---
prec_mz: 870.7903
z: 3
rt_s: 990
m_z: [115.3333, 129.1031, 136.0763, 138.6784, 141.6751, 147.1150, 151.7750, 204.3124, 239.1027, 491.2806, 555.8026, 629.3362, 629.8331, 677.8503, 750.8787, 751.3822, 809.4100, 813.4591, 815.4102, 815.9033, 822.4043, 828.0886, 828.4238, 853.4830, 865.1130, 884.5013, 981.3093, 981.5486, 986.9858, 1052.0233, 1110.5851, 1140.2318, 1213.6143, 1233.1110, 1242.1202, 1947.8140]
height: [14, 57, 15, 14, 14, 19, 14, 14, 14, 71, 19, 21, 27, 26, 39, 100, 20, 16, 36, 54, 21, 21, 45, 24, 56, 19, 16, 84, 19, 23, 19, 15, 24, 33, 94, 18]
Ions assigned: 147.1150 is y1, 813.4591 is y8, 884.5013 is y9, 981.5486 is y10, 491.2806 is y10 2+, 1110.5851 is y11, 555.8026 is y11 2+, 828.0886 is y24 3+, 629.3362 is b11 2+, 750.8787 is b14 2+, 815.4102 is b15 2+, 129.1031 is y1-H2O, 1233.1110 is y24-NH3 2+, 865.1130 is p-NH3 3+, 136.0763 is Y immonium, 629.8331 is b11 2+ isotope, 828.4238 is y24 3+ isotope
Candidate: KGPYNLRIEADAGDEPAAERPAAAK
Est. probability: 0.90
Other candidates: none
Mods: none
Monoisotopic mass: 2609.3198 Da
Error: +11.2 ppm
Explained intensity: 52%
Bond coverage: 7 of 24
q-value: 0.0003
Observed mass: 2609.349 Da

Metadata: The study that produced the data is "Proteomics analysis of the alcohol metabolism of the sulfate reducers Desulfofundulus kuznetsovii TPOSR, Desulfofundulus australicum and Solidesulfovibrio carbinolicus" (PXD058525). Sample details: material: cells; genotype: wild type; treatment: electron donor: ethanol; dose: 20 mM; medium: sulfate basal medium with cobalt and vitamin B12; time: mid-exponential phase. Enzyme used for proteolysis: trypsin. The measurements used Orbitrap Exploris 480 as the mass spectrometer and HCD for fragmentation.